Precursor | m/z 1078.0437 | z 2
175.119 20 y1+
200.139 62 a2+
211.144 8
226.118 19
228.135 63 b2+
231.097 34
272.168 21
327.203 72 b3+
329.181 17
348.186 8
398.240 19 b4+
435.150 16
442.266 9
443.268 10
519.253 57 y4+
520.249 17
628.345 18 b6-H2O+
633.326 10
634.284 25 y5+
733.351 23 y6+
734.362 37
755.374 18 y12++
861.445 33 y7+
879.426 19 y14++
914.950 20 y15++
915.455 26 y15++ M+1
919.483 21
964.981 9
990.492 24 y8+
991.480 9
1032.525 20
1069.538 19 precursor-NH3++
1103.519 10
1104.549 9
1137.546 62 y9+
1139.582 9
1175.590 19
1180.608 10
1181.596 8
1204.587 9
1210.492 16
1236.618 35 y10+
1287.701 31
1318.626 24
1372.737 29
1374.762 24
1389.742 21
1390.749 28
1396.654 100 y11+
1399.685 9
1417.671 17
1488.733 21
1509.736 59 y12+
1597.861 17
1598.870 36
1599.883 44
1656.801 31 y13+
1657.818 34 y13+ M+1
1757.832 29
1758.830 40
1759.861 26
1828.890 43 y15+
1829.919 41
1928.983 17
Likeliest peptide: NLVATFIC[Carbamidomethyl]VFEKVDENTR
Match confidence: secure, 99%
Mods: carbamidomethylation on C8
Elemental formula: C95H151N25O30S
Calculated mass: 2154.0779 Da
Share of listed intensity explained: 52%
Cleavages seen: 14 of 17
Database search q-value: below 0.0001
Protein: Pre-mRNA cleavage complex 2 protein Pcf11 (PCF11, O94913)
Protein's organism: Homo sapiens
Residues whose order the peaks leave open: N1-L2, E15-T17

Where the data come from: Sample origin: Homo sapiens. The study asks how SIRT6 and the anaphase-promoting complex (APC/C) regulate each other during mitosis. HEK293T cells stably expressing FLAG-tagged SIRT6 or an empty vector were arrested in mitosis with paclitaxel, and anti-FLAG immunoprecipitates were analysed by affinity purification mass spectrometry to find SIRT6 interaction partners. Recorded for this sample: strain: HEK293T; material: cells; treatment: paclitaxel (mitotic arrest); time: mitosis; medium: DMEM with 10% fetal bovine serum; extract: anti-FLAG immunoprecipitation, in-gel digest. Proteins were digested with trypsin. Mass spectrometer Q Exactive HF, fragmentation HCD.